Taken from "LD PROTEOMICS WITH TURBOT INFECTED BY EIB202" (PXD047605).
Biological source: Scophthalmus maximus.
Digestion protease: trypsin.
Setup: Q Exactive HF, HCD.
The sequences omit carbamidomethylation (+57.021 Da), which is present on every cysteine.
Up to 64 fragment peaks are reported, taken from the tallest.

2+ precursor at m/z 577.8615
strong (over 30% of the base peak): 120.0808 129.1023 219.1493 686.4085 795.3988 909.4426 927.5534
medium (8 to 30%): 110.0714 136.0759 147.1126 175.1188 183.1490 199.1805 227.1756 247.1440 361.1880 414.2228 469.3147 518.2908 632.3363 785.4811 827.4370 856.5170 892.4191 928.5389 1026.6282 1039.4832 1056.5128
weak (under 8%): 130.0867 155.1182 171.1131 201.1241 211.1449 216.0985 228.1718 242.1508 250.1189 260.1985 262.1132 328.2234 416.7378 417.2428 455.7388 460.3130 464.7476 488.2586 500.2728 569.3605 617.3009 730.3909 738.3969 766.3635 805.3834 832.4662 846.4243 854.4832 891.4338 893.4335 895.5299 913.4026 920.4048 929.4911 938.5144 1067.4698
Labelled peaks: {"147.1126": "y1", "260.1985": "y2", "460.3130": "y4", "686.4085": "y6", "785.4811": "y7", "856.5170": "y8", "927.5534": "y9", "1026.6282": "y10", "228.1718": "b2", "469.3147": "b5", "895.5299": "b9", "129.1023": "y1-H2O", "130.0867": "y1-NH3", "211.1449": "b2-NH3", "242.1508": "VAA internal"}
Assignment: KVAAVPESLLK
Reliability: confident, 99%
Other contenders: n/a
Modified residues: none | Formula: C53H95N13O15 | Monoisotopic mass: 1153.7071 Da | Precursor mass error: +1.2 ppm | Bonds covered: 8 of 10 | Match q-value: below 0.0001 | Residues the ladder does not order: P6-E7, S8-L9
Probable co-eluting peptide: VFNYNTLER (2+, m/z 578.29): y1 175.1188, b2 247.1440, b3 361.1880, y5 632.3363, y6 795.3988, y7 909.4426, y8 1056.5128